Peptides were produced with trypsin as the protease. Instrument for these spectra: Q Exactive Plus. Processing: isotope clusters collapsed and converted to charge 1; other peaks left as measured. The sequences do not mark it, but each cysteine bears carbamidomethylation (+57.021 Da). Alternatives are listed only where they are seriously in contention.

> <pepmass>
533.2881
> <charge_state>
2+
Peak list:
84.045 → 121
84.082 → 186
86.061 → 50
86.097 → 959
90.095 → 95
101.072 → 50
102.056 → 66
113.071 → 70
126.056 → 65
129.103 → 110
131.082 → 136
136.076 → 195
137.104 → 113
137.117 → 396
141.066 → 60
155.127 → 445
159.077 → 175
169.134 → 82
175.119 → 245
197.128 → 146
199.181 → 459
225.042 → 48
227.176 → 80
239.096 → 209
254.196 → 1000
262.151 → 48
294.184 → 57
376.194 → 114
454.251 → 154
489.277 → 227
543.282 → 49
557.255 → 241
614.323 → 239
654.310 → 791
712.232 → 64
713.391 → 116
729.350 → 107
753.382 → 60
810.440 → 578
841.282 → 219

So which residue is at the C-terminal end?
Lysine, symbol K.

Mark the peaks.
y_1 +K[Label:13C(6)15N(2)] 155.13, y_2 +V 254.20, y_5 +SSD 543.28, y_6 +A 614.32, y_7 +V 713.39, y_8 +P 810.44, y_9++ +P 454.25, b_2 +AS 159.08, y_1-H2O 137.12, b_2-H2O 141.07, a_2 131.08, int(PVASSD) 557.26

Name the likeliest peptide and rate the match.
ASPPVASSDVK[Label:13C(6)15N(2)] (confidence 99%)

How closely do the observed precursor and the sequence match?
+2.2 ppm, based on a calculated m/z of 533.2869.

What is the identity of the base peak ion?
The ion y_2 gives the peak at m/z 254.196; it corresponds to the last 2 residues (VK), charge 1+.

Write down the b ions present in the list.
b2.

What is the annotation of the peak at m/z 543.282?
The annotation at m/z 543.282 is y_5, which stands for the last 5 residues (SSDVK), charge 1+.